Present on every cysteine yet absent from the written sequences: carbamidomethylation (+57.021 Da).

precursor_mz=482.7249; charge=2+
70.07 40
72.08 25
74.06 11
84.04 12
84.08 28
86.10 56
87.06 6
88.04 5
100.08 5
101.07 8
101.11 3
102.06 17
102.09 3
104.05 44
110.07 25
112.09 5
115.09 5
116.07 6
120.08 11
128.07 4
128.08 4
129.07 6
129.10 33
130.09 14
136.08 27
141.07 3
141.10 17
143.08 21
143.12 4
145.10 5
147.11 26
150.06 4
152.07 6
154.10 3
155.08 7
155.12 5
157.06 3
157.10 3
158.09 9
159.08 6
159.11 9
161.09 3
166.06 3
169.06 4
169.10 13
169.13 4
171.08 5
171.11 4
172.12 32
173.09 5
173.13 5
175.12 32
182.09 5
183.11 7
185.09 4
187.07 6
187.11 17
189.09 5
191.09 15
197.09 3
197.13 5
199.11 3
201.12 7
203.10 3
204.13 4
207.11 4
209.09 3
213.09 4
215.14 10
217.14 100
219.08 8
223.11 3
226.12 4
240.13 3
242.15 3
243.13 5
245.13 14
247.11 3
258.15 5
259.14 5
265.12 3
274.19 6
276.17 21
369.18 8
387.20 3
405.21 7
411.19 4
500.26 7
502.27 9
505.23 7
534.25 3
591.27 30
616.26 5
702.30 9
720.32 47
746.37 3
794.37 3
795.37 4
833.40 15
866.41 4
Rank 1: MLEGEETR (prob. 99%)
Modifications: none; Chemical formula: C38H65N11O16S; Precursor mass error: +2.2 ppm; Bonds covered: 7 of 7; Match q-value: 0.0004; Protein match: Intermediate filament protein ifb-1 (ifb-1, Q19289); Residues: 425-432; Organism: Caenorhabditis elegans; Observed mass: 963.435 Da; Residues the ladder does not order: none
Annotated peaks: 74.06: immonium T; 84.04: immonium E-H2O; 86.10: immonium L/I; 102.06: immonium E; 104.05: immonium M; 112.09: immonium R-NH3; 158.09: y1-NH3; 175.12: y1; 217.14: a2; 245.13: b2; 259.14: y2-NH3; 276.17: y2; 387.20: y3-H2O; 405.21: y3; 534.25: y4; 591.27: y5; 702.30: y6-H2O; 720.32: y6; 833.40: y7

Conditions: The study's record names Caenorhabditis elegans and Homo sapiens. Protease used: trypsin. Instrument: Q Exactive HF (fragmentation by HCD).